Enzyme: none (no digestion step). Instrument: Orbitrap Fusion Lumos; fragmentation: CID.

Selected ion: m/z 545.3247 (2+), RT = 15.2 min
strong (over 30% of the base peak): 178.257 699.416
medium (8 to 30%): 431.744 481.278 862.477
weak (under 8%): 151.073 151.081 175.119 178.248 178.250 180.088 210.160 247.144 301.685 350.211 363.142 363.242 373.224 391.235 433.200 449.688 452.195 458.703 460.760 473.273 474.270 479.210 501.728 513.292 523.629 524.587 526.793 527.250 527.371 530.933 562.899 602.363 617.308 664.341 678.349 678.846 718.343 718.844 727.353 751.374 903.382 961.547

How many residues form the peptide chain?
9 residues.

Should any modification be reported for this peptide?
No modifications to list.

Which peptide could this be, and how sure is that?
1. KVYPKAVER | 0.99

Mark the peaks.
mz,ion
175.119,y1
474.270,y4
602.363,y5
301.685,y5^2+
699.416,y6
350.211,y6^2+
862.477,y7
431.744,y7^2+
961.547,y8
481.278,y8^2+
391.235,b3
210.160,b2-H2O
373.224,b3-H2O
363.242,a3

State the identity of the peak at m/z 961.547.
For m/z 961.547, the assignment is y8: the last 8 residues (VYPKAVER), charge 1+.

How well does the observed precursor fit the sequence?
The m/z should be 545.3244 in theory, so the error is +0.6 ppm.

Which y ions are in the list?
y1, y4, y5, y6, y7 and y8.

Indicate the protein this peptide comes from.
Microtubule-associated serine/threonine-protein kinase 4 (MAST4, O15021), residues 1575 to 1583.